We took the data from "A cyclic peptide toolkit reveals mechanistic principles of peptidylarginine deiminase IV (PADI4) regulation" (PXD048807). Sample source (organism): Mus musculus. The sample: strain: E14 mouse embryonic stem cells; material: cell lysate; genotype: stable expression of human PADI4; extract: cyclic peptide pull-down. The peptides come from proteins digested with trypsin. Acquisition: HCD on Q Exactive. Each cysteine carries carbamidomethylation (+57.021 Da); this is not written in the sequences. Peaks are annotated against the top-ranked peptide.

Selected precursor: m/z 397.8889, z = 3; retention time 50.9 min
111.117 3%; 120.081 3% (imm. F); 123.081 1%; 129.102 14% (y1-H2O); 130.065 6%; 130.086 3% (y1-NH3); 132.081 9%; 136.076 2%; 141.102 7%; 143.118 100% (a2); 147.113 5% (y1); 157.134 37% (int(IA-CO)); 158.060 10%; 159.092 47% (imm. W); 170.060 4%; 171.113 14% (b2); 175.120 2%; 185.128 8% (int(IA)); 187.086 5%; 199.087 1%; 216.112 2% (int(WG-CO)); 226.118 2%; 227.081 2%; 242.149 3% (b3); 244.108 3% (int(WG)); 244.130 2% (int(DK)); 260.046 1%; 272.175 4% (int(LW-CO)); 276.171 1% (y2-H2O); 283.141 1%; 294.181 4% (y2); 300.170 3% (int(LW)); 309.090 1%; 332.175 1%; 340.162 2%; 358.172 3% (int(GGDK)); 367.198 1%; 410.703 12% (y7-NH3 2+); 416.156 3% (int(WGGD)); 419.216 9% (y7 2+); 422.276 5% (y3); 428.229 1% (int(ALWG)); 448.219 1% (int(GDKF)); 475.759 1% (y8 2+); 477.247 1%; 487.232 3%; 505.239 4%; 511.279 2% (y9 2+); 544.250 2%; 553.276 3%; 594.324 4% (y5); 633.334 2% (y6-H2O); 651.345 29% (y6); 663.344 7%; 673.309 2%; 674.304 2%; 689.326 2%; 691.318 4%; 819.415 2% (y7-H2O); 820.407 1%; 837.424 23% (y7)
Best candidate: GIALWGGDKFK, 0.99
Modifications: none
Monoisotopic mass: 1190.6448 Da
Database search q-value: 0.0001
Organism: Mus musculus
Stretches of unproven order: G1-I2, G7-D8